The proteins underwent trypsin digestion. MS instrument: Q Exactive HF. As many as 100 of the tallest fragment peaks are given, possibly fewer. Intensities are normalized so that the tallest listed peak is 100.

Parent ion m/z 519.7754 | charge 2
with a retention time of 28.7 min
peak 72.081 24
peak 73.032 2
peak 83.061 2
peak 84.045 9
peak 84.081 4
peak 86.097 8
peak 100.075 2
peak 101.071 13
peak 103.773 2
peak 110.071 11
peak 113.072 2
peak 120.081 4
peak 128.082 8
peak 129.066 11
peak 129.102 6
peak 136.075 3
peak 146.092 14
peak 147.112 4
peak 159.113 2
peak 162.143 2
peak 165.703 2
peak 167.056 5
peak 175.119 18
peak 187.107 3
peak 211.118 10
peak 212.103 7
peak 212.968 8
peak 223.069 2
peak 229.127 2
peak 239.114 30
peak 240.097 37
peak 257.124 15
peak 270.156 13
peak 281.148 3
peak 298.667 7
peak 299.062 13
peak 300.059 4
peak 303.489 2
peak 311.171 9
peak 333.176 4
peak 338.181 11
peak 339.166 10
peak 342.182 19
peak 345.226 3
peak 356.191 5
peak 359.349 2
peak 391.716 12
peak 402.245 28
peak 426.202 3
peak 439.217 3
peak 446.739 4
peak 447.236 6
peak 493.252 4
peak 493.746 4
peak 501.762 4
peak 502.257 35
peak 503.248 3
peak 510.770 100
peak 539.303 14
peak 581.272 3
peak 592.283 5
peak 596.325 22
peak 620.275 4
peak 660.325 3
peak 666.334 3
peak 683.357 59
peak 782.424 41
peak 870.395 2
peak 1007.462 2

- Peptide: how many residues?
  10 amino acid residues.

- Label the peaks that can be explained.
  175.119 -> y1 +R; 345.226 -> y3 +GL; 402.245 -> y4 +G; 539.303 -> y5 +H; 270.156 -> y5^2; 596.325 -> y6 +G; 298.667 -> y6^2; 683.357 -> y7 +S; 342.182 -> y7^2; 782.424 -> y8 +V; 391.716 -> y8^2; 257.124 -> b2 +QQ; 356.191 -> b3 +V; 666.334 -> y7-17; 333.176 -> y7-18^2; 446.739 -> y9-18^2; 447.236 -> y9-17^2; 239.114 -> b2-18; 240.097 -> b2-17; 338.181 -> b3-18; 339.166 -> b3-17; 426.202 -> b4-17; 620.275 -> b6-17; 101.071 -> a1; 229.127 -> a2; 510.770 -> precursor-18^2; 159.113 -> internal-VS-28; 187.107 -> internal-VS; 72.081 -> imm. V; 84.045 -> imm. Q-17; 86.097 -> imm. L/I; 110.071 -> imm. H

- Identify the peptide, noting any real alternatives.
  {"QQVSGHGGLR": 0.99}

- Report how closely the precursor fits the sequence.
  A theoretical m/z of 519.7756 puts the error at -0.4 ppm.

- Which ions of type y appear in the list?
  y1, y3, y4, y5, y6, y7 and y8.